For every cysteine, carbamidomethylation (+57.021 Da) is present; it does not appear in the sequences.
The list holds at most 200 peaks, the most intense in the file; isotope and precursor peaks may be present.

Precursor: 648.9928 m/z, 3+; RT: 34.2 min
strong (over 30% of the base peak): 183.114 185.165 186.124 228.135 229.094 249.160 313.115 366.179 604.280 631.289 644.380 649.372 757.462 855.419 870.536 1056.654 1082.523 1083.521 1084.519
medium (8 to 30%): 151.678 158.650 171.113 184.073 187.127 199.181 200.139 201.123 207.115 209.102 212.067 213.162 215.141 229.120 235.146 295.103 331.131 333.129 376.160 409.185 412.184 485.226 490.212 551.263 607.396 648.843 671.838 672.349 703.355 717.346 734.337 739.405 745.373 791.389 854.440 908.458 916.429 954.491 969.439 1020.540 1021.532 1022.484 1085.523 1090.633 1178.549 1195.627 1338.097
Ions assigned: y5 604.280, y6 717.346, y8 969.439, y8(2+) 485.226, y9 1082.523, y10 1195.627, y11(2+) 671.838, y12(2+) 745.373, y15(2+) 916.429, b2 228.135, a2 200.139
Possible identities:
- INNNFFLLDHLNDNNK: 99%
Mods: none
Formula: C86H129N25O27
Explained intensity: 16%
Bond coverage: 9 of 15
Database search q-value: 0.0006
Measured neutral mass: 1943.957 Da

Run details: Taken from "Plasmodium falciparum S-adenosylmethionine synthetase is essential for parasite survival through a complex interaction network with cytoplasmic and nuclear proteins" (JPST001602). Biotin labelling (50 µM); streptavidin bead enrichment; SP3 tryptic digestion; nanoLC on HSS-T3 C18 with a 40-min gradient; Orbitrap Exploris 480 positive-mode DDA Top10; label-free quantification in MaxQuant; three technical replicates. Sample details: organism: Plasmodium falciparum; strain: NF54; extract: streptavidin pull-down of biotinylated proteins; method: nanoLC-MS/MS Orbitrap Exploris 480 DDA positive mode. The proteins had been digested by trypsin. The peptide ions were fragmented by HCD.